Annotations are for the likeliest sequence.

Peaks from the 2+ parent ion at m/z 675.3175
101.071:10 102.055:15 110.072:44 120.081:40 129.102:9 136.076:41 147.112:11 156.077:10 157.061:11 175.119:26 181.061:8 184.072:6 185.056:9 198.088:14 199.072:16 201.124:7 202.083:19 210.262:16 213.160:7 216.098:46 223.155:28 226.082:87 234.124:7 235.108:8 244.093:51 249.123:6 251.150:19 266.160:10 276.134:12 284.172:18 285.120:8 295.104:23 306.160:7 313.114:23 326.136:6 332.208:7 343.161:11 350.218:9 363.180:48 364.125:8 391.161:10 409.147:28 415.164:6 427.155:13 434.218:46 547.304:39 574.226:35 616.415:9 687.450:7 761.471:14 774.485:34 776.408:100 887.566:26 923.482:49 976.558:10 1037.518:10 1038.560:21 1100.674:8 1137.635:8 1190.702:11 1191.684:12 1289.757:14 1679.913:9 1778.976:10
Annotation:
175.119: y1
306.160: y2
363.180: y3
434.218: y4
547.304: y5
776.408: y7
923.482: y8
1037.518: y9
226.082: b3
313.114: b4
427.155: b5
574.226: b6
295.104: b4-H2O
409.147: b5-H2O
198.088: a3
285.120: a4
184.072: int(SN-H2O)
202.083: int(SN)
249.123: int(FT)
101.071: imm. Q
120.081: imm. F
Match: GN(-nh3)ASNFTQLAGMR (70%); none of these (30%)
Observed mass: 1348.620 Da

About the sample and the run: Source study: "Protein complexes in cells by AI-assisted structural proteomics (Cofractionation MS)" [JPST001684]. Source organism: Bacillus subtilis subsp. subtilis str. 168. The proteins had been digested by trypsin. What were the spectra measured on? Q Exactive.